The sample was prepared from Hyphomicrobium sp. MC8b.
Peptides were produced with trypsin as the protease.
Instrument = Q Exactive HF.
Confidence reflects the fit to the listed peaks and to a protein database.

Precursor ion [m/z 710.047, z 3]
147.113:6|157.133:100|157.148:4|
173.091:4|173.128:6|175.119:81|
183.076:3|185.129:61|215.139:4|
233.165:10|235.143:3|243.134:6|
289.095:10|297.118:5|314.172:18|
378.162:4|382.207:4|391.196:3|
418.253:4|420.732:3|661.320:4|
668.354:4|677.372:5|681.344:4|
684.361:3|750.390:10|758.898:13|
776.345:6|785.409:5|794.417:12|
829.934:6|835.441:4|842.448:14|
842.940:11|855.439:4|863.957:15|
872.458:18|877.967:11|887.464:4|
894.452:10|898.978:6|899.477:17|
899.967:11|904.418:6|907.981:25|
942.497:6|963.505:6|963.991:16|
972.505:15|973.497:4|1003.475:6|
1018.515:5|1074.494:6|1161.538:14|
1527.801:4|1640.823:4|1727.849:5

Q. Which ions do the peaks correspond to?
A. y1+ 175.119, y3+ 418.253, y5+ 684.361, y6++ 420.732, y11++ 677.372, y12++ 758.898, y15++ 872.458, y16++ 907.981, y17++ 972.505, b2+ 185.129, b3+ 314.172, y12-NH3++ 750.390, y14-NH3++ 835.441, y15-NH3++ 863.957, y16-H2O++ 898.978, y17-H2O++ 963.505, y17-NH3++ 963.991, a2+ 157.133, int AT 173.091, int LE-CO 215.139, int LE 243.134, int GGLY 391.196

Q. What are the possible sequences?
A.
#1 ALEAGGLYVLATERHESRR: near certain, 99%

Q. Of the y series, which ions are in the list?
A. y1, y3, y5, y6, y11, y12, y15, y16 and y17.

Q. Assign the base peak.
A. The ion a2+ gives the peak at m/z 157.133; it corresponds to the first 2 residues (AL), charge 1+, minus CO.

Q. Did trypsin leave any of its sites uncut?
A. Count: 2. Location: after R14 and R18.

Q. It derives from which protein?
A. Protein translocase subunit SecA (secA, A0A1I7NS47, Hyphomicrobium facile), residues 596 to 614 (shared; other genes: 1).